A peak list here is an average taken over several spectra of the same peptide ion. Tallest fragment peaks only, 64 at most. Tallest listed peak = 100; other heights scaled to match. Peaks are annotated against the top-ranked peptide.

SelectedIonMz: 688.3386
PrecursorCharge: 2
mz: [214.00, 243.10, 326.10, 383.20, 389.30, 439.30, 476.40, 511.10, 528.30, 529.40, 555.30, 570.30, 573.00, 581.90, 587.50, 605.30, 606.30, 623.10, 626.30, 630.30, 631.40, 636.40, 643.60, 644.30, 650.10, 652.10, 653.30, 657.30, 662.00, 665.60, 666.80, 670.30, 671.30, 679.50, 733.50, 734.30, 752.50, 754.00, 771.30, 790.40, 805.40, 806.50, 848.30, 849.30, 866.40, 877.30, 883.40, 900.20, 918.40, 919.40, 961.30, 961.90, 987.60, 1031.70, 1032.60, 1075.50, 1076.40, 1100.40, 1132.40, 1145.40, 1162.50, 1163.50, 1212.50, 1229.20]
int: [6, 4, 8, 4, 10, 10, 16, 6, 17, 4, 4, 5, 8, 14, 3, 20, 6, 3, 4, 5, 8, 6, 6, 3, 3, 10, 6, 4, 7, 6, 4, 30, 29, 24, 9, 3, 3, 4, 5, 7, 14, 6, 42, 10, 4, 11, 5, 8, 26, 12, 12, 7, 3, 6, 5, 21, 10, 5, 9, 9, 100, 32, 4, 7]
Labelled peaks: 389.30 (y3), 476.40 (y4), 605.30 (y5), 733.50 (y6), 848.30 (y7), 961.30 (y8), 1075.50 (y9), 1162.50 (y10), 581.90 (y10^2+), 631.40 (y11^2+), 214.00 (b2), 528.30 (b5), 771.30 (b7), 900.20 (b8), 987.60 (b9), 1100.40 (b10), 511.10 (b5-17), 626.30 (b6-17), 883.40 (b8-17), 1212.50 (b11-17), 679.50 (prec-18^2+), 529.40 (b5 M+1), 606.30 (y5 M+1), 849.30 (y7 M+1), 1076.40 (y9 M+1), 1163.50 (y10 M+1)
Hits:
#1 NVSNLDQESLEK [almost certain, 99%]
Elemental formula: C56H94N16O24
Calculated mass: 1374.6627 Da
From protein: Protein cft1 (cft1, O74733)
Protein positions: 785-796
Stretches of unproven order: E11-K12

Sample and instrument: Derived from Schizosaccharomyces pombe. Acquired with CID fragmentation. Expect fragment mass errors of up to 0.5 m/z.